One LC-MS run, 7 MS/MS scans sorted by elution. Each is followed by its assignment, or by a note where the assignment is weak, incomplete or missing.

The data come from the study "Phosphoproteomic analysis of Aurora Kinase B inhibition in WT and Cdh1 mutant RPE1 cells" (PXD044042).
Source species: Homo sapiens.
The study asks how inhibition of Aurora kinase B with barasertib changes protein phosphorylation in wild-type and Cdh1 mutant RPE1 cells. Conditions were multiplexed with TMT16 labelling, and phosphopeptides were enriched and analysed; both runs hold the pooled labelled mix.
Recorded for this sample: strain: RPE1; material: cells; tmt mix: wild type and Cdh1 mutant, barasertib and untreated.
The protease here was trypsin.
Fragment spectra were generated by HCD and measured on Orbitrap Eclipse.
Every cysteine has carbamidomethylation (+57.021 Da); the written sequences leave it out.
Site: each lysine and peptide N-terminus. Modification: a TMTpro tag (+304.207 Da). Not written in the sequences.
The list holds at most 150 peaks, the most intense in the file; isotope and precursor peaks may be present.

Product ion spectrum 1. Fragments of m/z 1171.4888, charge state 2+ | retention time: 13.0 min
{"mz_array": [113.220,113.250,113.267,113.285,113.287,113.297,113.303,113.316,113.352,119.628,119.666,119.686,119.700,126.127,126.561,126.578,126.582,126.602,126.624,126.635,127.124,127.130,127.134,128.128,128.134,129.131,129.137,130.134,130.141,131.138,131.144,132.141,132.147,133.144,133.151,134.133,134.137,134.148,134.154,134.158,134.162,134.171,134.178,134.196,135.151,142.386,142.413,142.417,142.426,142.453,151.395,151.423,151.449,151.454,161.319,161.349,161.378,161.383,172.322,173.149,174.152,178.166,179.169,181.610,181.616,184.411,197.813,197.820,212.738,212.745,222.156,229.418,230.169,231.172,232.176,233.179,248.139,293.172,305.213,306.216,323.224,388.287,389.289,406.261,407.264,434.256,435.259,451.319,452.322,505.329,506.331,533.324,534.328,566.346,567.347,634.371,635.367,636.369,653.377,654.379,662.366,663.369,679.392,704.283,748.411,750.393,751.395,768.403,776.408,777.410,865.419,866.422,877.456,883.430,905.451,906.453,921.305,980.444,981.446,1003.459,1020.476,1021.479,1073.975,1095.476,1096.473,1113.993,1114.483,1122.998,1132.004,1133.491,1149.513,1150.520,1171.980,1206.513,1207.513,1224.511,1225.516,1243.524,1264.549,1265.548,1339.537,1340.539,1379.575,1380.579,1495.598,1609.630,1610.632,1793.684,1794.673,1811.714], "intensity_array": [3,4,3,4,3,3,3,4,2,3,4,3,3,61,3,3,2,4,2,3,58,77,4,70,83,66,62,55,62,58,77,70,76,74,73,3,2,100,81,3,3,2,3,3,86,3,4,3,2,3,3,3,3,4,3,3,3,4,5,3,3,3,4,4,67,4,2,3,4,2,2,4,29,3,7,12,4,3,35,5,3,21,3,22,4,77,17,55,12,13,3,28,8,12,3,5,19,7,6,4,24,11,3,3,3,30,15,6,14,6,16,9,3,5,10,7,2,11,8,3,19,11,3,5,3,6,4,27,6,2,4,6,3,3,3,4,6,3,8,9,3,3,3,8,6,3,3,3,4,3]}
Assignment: EVENEDEDDDDS[Phospho]DK
Probability correct: 99%
Close rivals: none
Elemental formula: C78[13C]14H143N18[15N]4O46P | Protein match: BRCA2 and CDKN1A-interacting protein (BCCIP, Q9P287) | Organism: Homo sapiens | Residues the ladder does not order: none
Matched peaks:
ion	m/z
y1	451.319
y2	566.346
b1	434.256
b2	533.324
b3	662.366
b4	776.408
b5	905.451
b6	1020.476
b7	1149.513
b8	1264.549
b9	1379.575
b11	1609.630
y3-H3PO4	635.367
y4-H3PO4	750.393
y5-H3PO4	865.419
y6-H3PO4	980.444
y7-H3PO4	1095.476
y8-H3PO4	1224.511
y9-H3PO4	1339.537
b6-NH3	1003.459
b13-H3PO4	1793.684
a1	406.261
a2	505.329
a3	634.371
a4	748.411
a5	877.456
tag ion	305.213
reporter ion	126.127
reporter ion	127.124
reporter ion	127.130
reporter ion	127.134
reporter ion	128.128
reporter ion	128.134
reporter ion	129.131
reporter ion	129.137
reporter ion	130.134
reporter ion	130.141
reporter ion	131.138
reporter ion	131.144
reporter ion	132.141
reporter ion	132.147
reporter ion	133.144
reporter ion	133.151
reporter ion	134.148
reporter ion	134.154
reporter ion	134.158
reporter ion	135.151
tag ion M+1	306.216
a1 M+1	407.264
b1 M+1	435.259
y1 M+1	452.322
a2 M+1	506.331
b2 M+1	534.328
y2 M+1	567.347
y3-H3PO4 M+1	636.369
b3 M+1	663.369
y4-H3PO4 M+1	751.395
b4 M+1	777.410
y5-H3PO4 M+1	866.422
b5 M+1	906.453
y6-H3PO4 M+1	981.446
b6 M+1	1021.479
y7-H3PO4 M+1	1096.473
y8-H3PO4 M+1	1225.516
b8 M+1	1265.548
y9-H3PO4 M+1	1340.539
b11 M+1	1610.632
b13-H3PO4 M+1	1794.673

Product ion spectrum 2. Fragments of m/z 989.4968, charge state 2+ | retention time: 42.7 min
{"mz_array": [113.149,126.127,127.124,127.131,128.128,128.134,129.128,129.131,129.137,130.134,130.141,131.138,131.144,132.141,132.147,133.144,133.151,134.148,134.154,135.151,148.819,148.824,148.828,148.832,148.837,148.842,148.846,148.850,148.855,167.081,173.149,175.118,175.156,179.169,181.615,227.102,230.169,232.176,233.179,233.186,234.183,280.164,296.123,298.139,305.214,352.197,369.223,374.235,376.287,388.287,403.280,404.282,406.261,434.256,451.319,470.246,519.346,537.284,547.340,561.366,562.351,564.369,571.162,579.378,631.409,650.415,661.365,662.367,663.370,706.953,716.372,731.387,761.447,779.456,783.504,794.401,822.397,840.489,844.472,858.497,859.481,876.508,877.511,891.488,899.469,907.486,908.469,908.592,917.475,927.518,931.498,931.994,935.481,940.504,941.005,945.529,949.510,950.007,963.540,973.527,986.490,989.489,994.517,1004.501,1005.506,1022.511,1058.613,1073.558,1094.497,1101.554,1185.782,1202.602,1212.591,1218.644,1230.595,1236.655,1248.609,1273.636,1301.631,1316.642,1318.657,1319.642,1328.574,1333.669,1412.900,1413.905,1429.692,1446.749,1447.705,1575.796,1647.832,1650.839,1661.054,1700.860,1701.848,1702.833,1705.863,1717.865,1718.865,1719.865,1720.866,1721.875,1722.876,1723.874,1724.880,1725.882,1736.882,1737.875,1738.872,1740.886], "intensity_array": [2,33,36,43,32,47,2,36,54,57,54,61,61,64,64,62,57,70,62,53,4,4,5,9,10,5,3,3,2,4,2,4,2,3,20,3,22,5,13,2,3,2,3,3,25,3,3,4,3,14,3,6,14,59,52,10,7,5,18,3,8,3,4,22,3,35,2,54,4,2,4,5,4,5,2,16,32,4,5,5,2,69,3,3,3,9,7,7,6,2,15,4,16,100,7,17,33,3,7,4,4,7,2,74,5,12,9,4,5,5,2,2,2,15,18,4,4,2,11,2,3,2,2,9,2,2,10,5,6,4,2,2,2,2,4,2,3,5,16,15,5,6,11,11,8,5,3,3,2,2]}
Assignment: EIDCLS[Phospho]PEAQK
Probability correct: 99%
Close rivals: none
Elemental formula: C69[13C]14H139N16[15N]4O30PS | Protein match: Leucine-rich repeat flightless-interacting protein 1 (LRRFIP1, Q32MZ4) | Organism: Homo sapiens | Residues the ladder does not order: none
Matched peaks:
ion	m/z
y1	451.319
y2	579.378
y3	650.415
y4	779.456
y5	876.508
b1	434.256
b2	547.340
b3	662.367
b4	822.397
b5	935.481
b8	1328.574
y2-H2O	561.366
y2-NH3	562.351
y4-H2O	761.447
y5-H2O	858.497
y5-NH3	859.481
y6-H3PO4	945.529
y7-H3PO4	1058.613
y8-H3PO4	1218.644
y9-H3PO4	1333.669
y10-H3PO4	1446.749
b5-H2O	917.475
b6-H3PO4	1004.501
b7-H3PO4	1101.554
b8-H3PO4	1230.595
b9-H3PO4	1301.631
b10-H3PO4	1429.692
a1	406.261
a2	519.346
a4	794.401
a5	907.486
prec-H3PO4++	940.504
prec++	989.489
int. PE	227.102
int. PEA	298.139
tag ion	305.214
reporter ion	126.127
reporter ion	127.124
reporter ion	127.131
reporter ion	128.128
reporter ion	128.134
reporter ion	129.128
reporter ion	129.131
reporter ion	129.137
reporter ion	130.134
reporter ion	130.141
reporter ion	131.138
reporter ion	131.144
reporter ion	132.141
reporter ion	132.147
reporter ion	133.144
reporter ion	133.151
reporter ion	134.148
reporter ion	134.154
reporter ion	135.151
b3 M+1	663.370
y5 M+1	877.511
prec-H3PO4++ M+1	941.005
b6-H3PO4 M+1	1005.506

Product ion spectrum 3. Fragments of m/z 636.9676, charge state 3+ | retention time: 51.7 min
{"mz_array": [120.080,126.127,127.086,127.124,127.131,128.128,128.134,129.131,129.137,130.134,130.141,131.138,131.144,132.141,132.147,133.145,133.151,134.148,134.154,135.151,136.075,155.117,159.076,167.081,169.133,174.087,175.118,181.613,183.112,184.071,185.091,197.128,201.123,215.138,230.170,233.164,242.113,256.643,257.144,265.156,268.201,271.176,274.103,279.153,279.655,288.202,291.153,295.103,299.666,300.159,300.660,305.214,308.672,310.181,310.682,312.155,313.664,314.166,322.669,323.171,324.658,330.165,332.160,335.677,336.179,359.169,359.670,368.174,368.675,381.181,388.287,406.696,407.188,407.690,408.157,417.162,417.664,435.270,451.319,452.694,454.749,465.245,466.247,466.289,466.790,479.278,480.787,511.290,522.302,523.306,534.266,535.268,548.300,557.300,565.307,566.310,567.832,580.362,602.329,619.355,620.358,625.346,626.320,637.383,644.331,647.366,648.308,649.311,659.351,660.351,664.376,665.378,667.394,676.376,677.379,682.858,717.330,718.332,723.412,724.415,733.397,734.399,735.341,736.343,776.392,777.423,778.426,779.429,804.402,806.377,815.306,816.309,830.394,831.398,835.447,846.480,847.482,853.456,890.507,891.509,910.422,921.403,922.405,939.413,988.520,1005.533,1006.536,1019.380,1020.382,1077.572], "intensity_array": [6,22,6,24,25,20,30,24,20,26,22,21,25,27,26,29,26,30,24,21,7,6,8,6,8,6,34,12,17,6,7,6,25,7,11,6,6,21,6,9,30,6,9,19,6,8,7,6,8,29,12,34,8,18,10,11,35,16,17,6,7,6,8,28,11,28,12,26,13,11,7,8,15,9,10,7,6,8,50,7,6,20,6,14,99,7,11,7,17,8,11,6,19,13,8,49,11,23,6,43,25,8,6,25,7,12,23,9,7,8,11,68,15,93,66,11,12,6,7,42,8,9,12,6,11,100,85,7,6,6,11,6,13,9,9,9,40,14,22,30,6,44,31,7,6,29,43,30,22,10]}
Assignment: CS[Phospho]NSADITGPSFIR
Probability correct: 99%
Close rivals: none
Elemental formula: C71[13C]7H127N20[15N]2O29PS | Protein match: Rho GTPase-activating protein 29 (ARHGAP29, Q52LW3) | Organism: Homo sapiens | Residues the ladder does not order: S2-A5
Matched peaks:
ion	m/z
y1	175.118
y2	288.202
y3	435.270
y4	522.302
y5	619.355
y5++	310.181
y6	676.376
y7	777.423
y8	890.507
y9	1005.533
b1	465.245
b6	1019.380
y2-NH3	271.176
y5-NH3	602.329
y6-NH3	659.351
b2-H3PO4	534.266
b3-H3PO4	648.308
b4-H3PO4	735.341
b4-H2O	815.306
b5-H3PO4	806.377
b6-H3PO4	921.403
int. GPS	242.113
int. SAD	274.103
int. DIT-H2O	312.155
int. DIT	330.165
int. PSF	332.160
F immonium	120.080
tag ion	305.214
reporter ion	126.127
reporter ion	127.124
reporter ion	127.131
reporter ion	128.128
reporter ion	128.134
reporter ion	129.131
reporter ion	129.137
reporter ion	130.134
reporter ion	130.141
reporter ion	131.138
reporter ion	131.144
reporter ion	132.141
reporter ion	132.147
reporter ion	133.145
reporter ion	133.151
reporter ion	134.148
reporter ion	134.154
reporter ion	135.151
y5++ M+1	310.682
b1 M+1	466.247
y4 M+1	523.306
b2-H3PO4 M+1	535.268
y5 M+1	620.358
b3-H3PO4 M+1	649.311
y6 M+1	677.379
b4-H3PO4 M+1	736.343
y7 M+1	778.426
y7 M+2	779.429
b4-H2O M+1	816.309
b6-H3PO4 M+1	922.405
b6 M+1	1020.382

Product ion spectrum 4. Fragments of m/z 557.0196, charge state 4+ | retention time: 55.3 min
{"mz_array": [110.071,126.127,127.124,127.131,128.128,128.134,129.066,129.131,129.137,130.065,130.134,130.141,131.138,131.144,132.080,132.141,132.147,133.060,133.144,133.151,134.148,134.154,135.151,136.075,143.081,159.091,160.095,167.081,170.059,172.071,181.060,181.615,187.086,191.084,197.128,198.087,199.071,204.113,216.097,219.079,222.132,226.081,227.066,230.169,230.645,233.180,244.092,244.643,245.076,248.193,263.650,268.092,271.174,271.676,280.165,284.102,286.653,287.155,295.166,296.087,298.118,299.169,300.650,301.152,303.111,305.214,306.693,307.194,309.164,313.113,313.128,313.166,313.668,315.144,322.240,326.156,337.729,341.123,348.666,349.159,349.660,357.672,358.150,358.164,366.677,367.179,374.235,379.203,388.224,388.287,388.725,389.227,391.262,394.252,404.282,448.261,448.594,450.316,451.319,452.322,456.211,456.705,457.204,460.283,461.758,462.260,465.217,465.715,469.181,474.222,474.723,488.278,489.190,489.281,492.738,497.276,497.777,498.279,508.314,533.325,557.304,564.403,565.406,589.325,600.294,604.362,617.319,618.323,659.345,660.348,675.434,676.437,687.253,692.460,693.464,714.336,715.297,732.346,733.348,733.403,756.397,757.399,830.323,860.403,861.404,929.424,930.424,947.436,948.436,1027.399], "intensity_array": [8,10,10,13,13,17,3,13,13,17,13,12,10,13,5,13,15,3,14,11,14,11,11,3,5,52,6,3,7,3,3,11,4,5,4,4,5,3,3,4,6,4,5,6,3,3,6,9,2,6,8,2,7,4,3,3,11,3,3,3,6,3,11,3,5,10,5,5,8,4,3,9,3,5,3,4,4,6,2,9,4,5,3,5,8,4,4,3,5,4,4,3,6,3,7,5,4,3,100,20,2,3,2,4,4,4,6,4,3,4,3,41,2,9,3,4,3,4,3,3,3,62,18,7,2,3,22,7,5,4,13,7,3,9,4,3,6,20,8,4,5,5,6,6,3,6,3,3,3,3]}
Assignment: S[Phospho]NEDQSMGNWQIK
Probability correct: 99%
Close rivals: none
Elemental formula: C79[13C]14H148N21[15N]4O33PS | Protein match: Prelamin-A/C (LMNA, P02545) | Organism: Homo sapiens | Residues the ladder does not order: S1-E3, Q5-W10
Matched peaks:
ion	m/z
y1	451.319
y2	564.403
y3	692.460
b3	715.297
b4	830.323
y3-NH3	675.434
b2-H3PO4	488.278
b3-H3PO4	617.319
b4-H3PO4	732.346
b5-H3PO4	860.403
b6-H3PO4	947.436
b6-H2O	1027.399
int. GN	172.071
int. SM-CO	191.084
int. QS-H2O	198.087
int. QS	216.097
int. SM	219.079
int. NE-H2O	226.081
int. ED-H2O	227.066
int. NE	244.092
int. ED	245.076
int. MGN	303.111
int. WQ	315.144
int. GNW	358.150
int. MGNW	489.190
W immonium	159.091
tag ion	305.214
reporter ion	126.127
reporter ion	127.124
reporter ion	127.131
reporter ion	128.128
reporter ion	128.134
reporter ion	129.131
reporter ion	129.137
reporter ion	130.134
reporter ion	130.141
reporter ion	131.138
reporter ion	131.144
reporter ion	132.141
reporter ion	132.147
reporter ion	133.144
reporter ion	133.151
reporter ion	134.148
reporter ion	134.154
reporter ion	135.151
W immonium M+1	160.095
y1 M+1	452.322
b2-H3PO4 M+1	489.281
y2 M+1	565.406
b3-H3PO4 M+1	618.323
y3-NH3 M+1	676.437
y3 M+1	693.464
b4-H3PO4 M+1	733.348
b5-H3PO4 M+1	861.404
b6-H3PO4 M+1	948.436

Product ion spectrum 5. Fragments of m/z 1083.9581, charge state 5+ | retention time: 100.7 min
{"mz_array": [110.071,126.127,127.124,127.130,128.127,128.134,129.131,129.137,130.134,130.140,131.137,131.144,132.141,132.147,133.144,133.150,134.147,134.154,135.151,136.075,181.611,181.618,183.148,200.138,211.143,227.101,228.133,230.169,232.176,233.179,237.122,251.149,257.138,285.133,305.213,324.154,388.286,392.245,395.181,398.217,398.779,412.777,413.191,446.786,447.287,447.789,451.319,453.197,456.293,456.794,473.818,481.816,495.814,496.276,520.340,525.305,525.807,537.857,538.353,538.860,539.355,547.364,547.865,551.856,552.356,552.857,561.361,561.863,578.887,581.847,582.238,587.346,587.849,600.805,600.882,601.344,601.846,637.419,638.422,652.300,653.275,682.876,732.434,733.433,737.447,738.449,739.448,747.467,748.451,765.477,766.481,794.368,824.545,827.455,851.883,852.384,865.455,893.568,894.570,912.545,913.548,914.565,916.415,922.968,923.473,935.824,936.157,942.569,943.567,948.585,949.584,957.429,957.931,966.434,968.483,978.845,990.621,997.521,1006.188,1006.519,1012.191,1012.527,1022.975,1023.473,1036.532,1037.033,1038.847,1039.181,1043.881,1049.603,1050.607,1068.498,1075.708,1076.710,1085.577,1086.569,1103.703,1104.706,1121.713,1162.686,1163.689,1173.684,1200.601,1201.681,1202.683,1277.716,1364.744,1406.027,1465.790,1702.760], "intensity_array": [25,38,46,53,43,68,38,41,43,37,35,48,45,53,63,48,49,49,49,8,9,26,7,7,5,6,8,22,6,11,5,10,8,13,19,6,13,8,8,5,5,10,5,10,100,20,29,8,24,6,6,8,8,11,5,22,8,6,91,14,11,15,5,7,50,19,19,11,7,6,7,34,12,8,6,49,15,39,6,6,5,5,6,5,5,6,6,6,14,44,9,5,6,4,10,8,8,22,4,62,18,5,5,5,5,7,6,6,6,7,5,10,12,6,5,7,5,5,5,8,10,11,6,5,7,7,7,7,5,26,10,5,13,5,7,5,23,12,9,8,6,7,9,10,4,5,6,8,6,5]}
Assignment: SKS[Phospho]PLPPEEEAKDEEEDQTLVNLDTYTSDLHFQVSK
Probability correct: 99%
Close rivals: none
Elemental formula: C210[13C]28H377N48[15N]8O83P | Protein match: Heterogeneous nuclear ribonucleoprotein U-like protein 2 (HNRNPUL2, Q1KMD3) | Organism: Homo sapiens | Residues the ladder does not order: P4-L5, P6-D17, Q18-V21, N22-L23, T25-Y26
Matched peaks:
ion	m/z
y1	451.319
y2	538.353
y3	637.419
y4	765.477
y5	912.545
y6	1049.603
y6++	525.305
y7	1162.686
y7++	581.847
y8	1277.716
y9	1364.744
y9++	682.876
y10	1465.790
y12++	865.455
y13++	922.968
y15++	1036.532
b1	392.245
b2	824.545
b2++	412.777
b3++	496.276
b5	1201.681
b5++	601.344
b17+++	968.483
y2-H2O	520.340
y4-H2O	747.467
y4-NH3	748.451
b3-H3PO4	893.568
b3-H3PO4++	447.287
b4-H3PO4	990.621
b4-H3PO4++	495.814
b5-H3PO4	1103.703
b5-H3PO4++	552.356
b6-H3PO4++	600.882
a5	1173.684
int. PL-CO	183.148
int. NL-CO	200.138
int. PL	211.143
int. PE	227.101
int. NL	228.133
int. LH	251.149
int. HF-CO	257.138
int. HF	285.133
int. PPE	324.154
int. LHF	398.217
int. HFQ	413.191
int. PPEE	453.197
int. PPEEE	582.238
int. PPEEEA	653.275
H immonium	110.071
Y immonium	136.075
tag ion	305.213
reporter ion	126.127
reporter ion	127.124
reporter ion	127.130
reporter ion	128.127
reporter ion	128.134
reporter ion	129.131
reporter ion	129.137
reporter ion	130.134
reporter ion	130.140
reporter ion	131.137
reporter ion	131.144
reporter ion	132.141
reporter ion	132.147
reporter ion	133.144
reporter ion	133.150
reporter ion	134.147
reporter ion	134.154
reporter ion	135.151
b3-H3PO4++ M+1	447.789
y6++ M+1	525.807
y2 M+1	539.355
b5-H3PO4++ M+1	552.857
b5++ M+1	601.846
y3 M+1	638.422
y4 M+1	766.481
b3-H3PO4 M+1	894.570
y5 M+1	913.548
y13++ M+1	923.473
y15++ M+1	1037.033
y6 M+1	1050.607
b5-H3PO4 M+1	1104.706
y7 M+1	1163.689
b5 M+1	1202.683

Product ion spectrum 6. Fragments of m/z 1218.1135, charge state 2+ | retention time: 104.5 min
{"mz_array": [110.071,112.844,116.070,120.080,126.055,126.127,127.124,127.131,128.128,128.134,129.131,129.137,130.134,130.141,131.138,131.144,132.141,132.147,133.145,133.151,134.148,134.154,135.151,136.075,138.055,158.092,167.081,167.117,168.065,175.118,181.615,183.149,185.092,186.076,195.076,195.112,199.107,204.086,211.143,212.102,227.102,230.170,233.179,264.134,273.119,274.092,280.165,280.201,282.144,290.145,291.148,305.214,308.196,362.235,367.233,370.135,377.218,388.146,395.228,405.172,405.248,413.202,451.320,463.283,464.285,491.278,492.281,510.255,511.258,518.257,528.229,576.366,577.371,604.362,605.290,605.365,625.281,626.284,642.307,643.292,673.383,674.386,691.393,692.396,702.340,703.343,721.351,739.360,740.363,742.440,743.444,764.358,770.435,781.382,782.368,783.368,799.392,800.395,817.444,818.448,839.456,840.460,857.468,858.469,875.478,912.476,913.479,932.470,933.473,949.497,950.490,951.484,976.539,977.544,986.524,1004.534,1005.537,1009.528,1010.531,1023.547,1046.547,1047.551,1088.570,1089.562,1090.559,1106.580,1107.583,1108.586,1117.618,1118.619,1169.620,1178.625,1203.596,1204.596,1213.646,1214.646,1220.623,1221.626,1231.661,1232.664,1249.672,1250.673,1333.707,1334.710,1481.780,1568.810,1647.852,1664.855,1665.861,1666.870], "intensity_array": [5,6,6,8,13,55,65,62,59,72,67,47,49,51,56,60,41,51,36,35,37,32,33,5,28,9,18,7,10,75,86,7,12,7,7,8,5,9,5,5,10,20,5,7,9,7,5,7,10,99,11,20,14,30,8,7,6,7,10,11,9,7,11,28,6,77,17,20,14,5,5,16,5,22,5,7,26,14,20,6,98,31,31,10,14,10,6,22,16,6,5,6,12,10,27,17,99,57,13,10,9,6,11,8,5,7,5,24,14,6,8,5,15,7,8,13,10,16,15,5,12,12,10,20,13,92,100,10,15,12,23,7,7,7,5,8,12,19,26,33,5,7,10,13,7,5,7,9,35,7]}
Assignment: GELS[Phospho]PSFLNPPLPPSIDDR
Probability correct: 55%
Close rivals: GELSPS[Phospho]FLNPPLPPSIDDR (prob. 45%)
The peaks do not settle the modification site.
Protein match: Microtubule-associated protein 1A (MAP1A, P78559) | Organism: Homo sapiens
Matched peaks (first sequence):
ion	m/z
y1	175.118
y2	290.145
y3	405.172
y4	518.257
y5	605.290
y6	702.340
y7	799.392
y8	912.476
y9	1009.528
y10	1106.580
y11	1220.623
y12	1333.707
y15	1664.855
b1	362.235
b2	491.278
b3	604.362
y1-NH3	158.092
y2-NH3	273.119
y3-NH3	388.146
y7-H2O	781.382
y7-NH3	782.368
y10-H2O	1088.570
y10-NH3	1089.562
y11-NH3	1203.596
b4-H3PO4	673.383
b5-H3PO4	770.435
b6-H3PO4	857.468
b7-H3PO4	1004.534
b8-H3PO4	1117.618
b9-H3PO4	1231.661
a2	463.283
a3	576.366
int. PS-H2O	167.081
int. PP-CO	167.117
int. PL-CO	183.149
int. PS	185.092
int. PP	195.112
int. PL	211.143
int. NP	212.102
int. PPS-H2O	264.134
int. PPS	282.144
int. PPL	308.196
int. LPPS	395.228
int. PPLP	405.248
int. PSID	413.202
int. PLPPS	492.281
int. PPSID	510.255
int. PSIDD	528.229
int. PLPPSI	605.365
int. PPSIDD	625.281
F immonium	120.080
tag ion	305.214
reporter ion	126.127
reporter ion	127.124
reporter ion	127.131
reporter ion	128.128
reporter ion	128.134
reporter ion	129.131
reporter ion	129.137
reporter ion	130.134
reporter ion	130.141
reporter ion	131.138
reporter ion	131.144
reporter ion	132.141
reporter ion	132.147
reporter ion	133.145
reporter ion	133.151
reporter ion	134.148
reporter ion	134.154
reporter ion	135.151
y2 M+1	291.148
a2 M+1	464.285
int. PPSID M+1	511.258
a3 M+1	577.371
int. PPSIDD M+1	626.284
b4-H3PO4 M+1	674.386
y6 M+1	703.343
y7-NH3 M+1	783.368
y7 M+1	800.395
b6-H3PO4 M+1	858.469
y8 M+1	913.479
b7-H3PO4 M+1	1005.537
y9 M+1	1010.531
y10-NH3 M+1	1090.559
y10 M+1	1107.583
y10 M+2	1108.586
b8-H3PO4 M+1	1118.619
y11-NH3 M+1	1204.596
b9-H3PO4 M+1	1232.664
y12 M+1	1334.710

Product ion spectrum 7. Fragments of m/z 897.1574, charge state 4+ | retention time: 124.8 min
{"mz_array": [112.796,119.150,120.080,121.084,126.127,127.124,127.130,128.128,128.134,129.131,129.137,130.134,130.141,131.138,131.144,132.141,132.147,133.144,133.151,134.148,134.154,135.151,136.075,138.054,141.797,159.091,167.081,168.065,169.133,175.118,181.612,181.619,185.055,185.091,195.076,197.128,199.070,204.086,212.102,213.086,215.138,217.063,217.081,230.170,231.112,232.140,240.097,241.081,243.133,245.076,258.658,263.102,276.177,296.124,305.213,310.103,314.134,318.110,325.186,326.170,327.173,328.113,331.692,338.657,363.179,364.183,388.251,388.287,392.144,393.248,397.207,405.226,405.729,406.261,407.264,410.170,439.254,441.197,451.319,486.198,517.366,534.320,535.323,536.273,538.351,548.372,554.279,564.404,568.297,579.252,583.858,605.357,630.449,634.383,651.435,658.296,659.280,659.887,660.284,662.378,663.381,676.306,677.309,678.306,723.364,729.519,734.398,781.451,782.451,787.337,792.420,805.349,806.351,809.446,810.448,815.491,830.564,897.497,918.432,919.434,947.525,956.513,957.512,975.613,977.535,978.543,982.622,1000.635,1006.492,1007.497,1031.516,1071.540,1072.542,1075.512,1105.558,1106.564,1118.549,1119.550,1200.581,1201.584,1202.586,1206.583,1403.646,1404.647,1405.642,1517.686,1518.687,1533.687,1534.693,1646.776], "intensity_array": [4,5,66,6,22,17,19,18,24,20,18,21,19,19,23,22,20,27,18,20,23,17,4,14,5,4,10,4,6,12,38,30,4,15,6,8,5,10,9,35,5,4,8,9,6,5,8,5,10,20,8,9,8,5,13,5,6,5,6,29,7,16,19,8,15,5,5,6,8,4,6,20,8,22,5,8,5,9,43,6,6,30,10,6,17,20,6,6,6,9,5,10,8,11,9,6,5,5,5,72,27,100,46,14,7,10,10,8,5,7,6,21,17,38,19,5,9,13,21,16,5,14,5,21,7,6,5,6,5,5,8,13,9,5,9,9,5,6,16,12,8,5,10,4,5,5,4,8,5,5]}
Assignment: TQQFFDEMADPDLLEESS[Phospho]SLLEPSEMGR
Probability correct: 50%
Close rivals: TQQFFDEMADPDLLEES[Phospho]SSLLEPSEMGR (prob. 45%)
The peaks do not settle the modification site.
Protein match: V-type proton ATPase 116 kDa subunit a 1 (ATP6V0A1, Q93050) | Organism: Homo sapiens
Matched peaks (first sequence):
ion	m/z
y1	175.118
y2	232.140
y3	363.179
y5	579.252
y6	676.306
y6++	338.657
y7	805.349
y8	918.432
y9	1031.516
y10	1118.549
b1	406.261
b2	534.320
b3	662.378
b4	809.446
b5	956.513
b6	1071.540
b7	1200.581
b10	1517.686
y6-H2O	658.296
y6-NH3	659.280
y7-H2O	787.337
y13-H3PO4	1403.646
b4-NH3	792.420
a3	634.383
a4	781.451
int. PS-H2O	167.081
int. PS	185.091
int. ES-H2O	199.070
int. DP	213.086
int. LE-CO	215.138
int. ES	217.081
int. LE	243.133
int. DE	245.076
int. FD	263.102
int. EPS-H2O	296.124
int. EPS	314.134
int. MAD	318.110
int. PDL	326.170
int. DPD	328.113
int. FDE	392.144
int. FFD	410.170
int. PDLL	439.254
int. DPDL	441.197
int. PDLLE	568.297
F immonium	120.080
tag ion	305.213
reporter ion	126.127
reporter ion	127.124
reporter ion	127.130
reporter ion	128.128
reporter ion	128.134
reporter ion	129.131
reporter ion	129.137
reporter ion	130.134
reporter ion	130.141
reporter ion	131.138
reporter ion	131.144
reporter ion	132.141
reporter ion	132.147
reporter ion	133.144
reporter ion	133.151
reporter ion	134.148
reporter ion	134.154
reporter ion	135.151
F immonium M+1	121.084
int. PDL M+1	327.173
y3 M+1	364.183
b1 M+1	407.264
b2 M+1	535.323
b3 M+1	663.381
y6 M+1	677.309
a4 M+1	782.451
y7 M+1	806.351
b4 M+1	810.448
y8 M+1	919.434
b5 M+1	957.512
b6 M+1	1072.542
y10 M+1	1119.550
b7 M+1	1201.584
b7 M+2	1202.586
y13-H3PO4 M+1	1404.647
y13-H3PO4 M+2	1405.642
b10 M+1	1518.687